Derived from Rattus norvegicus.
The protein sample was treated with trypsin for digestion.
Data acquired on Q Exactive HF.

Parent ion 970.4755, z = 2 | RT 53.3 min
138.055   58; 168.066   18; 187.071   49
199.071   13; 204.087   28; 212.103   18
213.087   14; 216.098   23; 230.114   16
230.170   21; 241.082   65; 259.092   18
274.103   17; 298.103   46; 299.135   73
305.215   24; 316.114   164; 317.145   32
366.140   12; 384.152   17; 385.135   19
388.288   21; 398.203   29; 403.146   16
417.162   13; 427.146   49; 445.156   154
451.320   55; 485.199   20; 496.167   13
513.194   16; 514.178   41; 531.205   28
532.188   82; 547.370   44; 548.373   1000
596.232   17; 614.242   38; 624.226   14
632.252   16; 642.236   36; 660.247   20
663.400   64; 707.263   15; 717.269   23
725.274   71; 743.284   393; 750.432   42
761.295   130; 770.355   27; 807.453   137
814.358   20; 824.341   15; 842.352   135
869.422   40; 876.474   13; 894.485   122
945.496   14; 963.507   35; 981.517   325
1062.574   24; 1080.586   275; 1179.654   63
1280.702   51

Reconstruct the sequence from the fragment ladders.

The 2+ precursor ion, m/z 970.4755, has neutral mass 1938.936 Da.

y series, read from the C-terminus, starting from water plus a proton (19.018):
y1 451.320: +432.302 = K(+304.21)
y2 548.373: +97.053 = P
y3 663.400: +115.027 = D
y4 750.432: +87.032 = S
y5 807.453: +57.021 = G
y6 894.485: +87.032 = S
y7 981.517: +87.032 = S
y8 1080.586: +99.069 = V
y9 1179.654: +99.068 = V
y10 1280.702: +101.048 = T
Remainder from the last y ion to MH+: 659.24 = a stretch that the mass alone does not identify

b series, reading in from the N-terminus, initial value a proton (1.007):
b2 259.092: +258.085 = a gap consistent with E + E
b3 316.114: +57.022 = G
b4 445.156: +129.042 = E
b5 532.188: +87.032 = S
b6 660.247: +128.059 = Q
b7 761.295: +101.048 = T

The steps fix <258.085>GESQTVVSSGSDPK(+304.21), where a mass stands for residues that they leave open.

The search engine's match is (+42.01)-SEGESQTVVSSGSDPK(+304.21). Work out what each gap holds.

258.085 Da is (+42.01)-SE, whose residues add up to 258.085.
Calculated mass 1938.934 Da; observed 1938.936 Da.

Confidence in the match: 0.99
Assigned peaks:
548.373 y2
743.284 b7-H2O
981.517 y7
1080.586 y8
316.114 b3
445.156 b4
807.453 y5
842.352 b8-H2O
761.295 b7
894.485 y6
532.188 b5
299.135 internal-SQT-H2O
241.082 b2-H2O
663.400 y3
1179.654 y9
451.320 y1
1280.702 y10
187.071 internal-EG
427.146 b4-H2O
298.103 b3-H2O
750.432 y4
514.178 b5-H2O
642.236 b6-H2O
963.507 y7-H2O
317.145 internal-SQT
1062.574 y8-H2O
305.215 cleaved tag
216.098 internal-SQ
660.247 b6
259.092 b2
212.103 internal-QT-H2O
274.103 internal-GES
632.252 a6
230.114 internal-QT
403.146 internal-EGES
213.087 internal-DP
417.162 a4
876.474 y6-H2O